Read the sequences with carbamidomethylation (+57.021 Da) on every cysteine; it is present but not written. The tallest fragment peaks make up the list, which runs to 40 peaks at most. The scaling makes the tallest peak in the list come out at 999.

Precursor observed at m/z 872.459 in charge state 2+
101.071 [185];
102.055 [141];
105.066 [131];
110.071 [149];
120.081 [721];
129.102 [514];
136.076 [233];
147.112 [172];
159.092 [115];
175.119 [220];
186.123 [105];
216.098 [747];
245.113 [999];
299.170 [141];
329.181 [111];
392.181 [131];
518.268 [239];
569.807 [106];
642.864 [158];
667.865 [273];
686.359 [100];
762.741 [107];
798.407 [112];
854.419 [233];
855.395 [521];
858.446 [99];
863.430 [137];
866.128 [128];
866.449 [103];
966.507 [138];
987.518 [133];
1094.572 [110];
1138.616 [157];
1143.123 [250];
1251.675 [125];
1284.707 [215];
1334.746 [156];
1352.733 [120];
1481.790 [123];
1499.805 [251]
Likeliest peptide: FPQFHPLVTALTFPE
Probability correct: 0.90
Elemental formula: C86H122N18O21; Share of listed intensity explained: 44%; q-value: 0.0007; Precursor neutral mass: 1742.903 Da; Order not fixed by the main ion series: F1-Q3, F4-V8, T9-A10, P14-E15
Peaks accounted for:
245.113 y2
392.181 y3
686.359 y12²⁺
966.507 b8
1138.616 b10
569.807 b10²⁺
1251.675 b11
1352.733 b12
1499.805 b13
1334.746 b12-H2O
667.865 b12-H2O²⁺
1481.790 b13-H2O
101.071 imm Q
102.055 imm E
110.071 imm H
120.081 imm F

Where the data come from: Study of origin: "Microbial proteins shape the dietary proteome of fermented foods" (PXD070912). Bead-beating lysis in 5% SDS, S-Trap digestion with trypsin, 1 µg peptides on 75 cm PepMap C18 nanoLC, 140 min gradient, Orbitrap Exploris 480 DDA top-15. Conditions of this sample: material: tempeh; extract: SDS lysate, S-Trap tryptic peptides. Proteins were proteolysed with trypsin. Instrument = Orbitrap Exploris 480; fragmentation = HCD.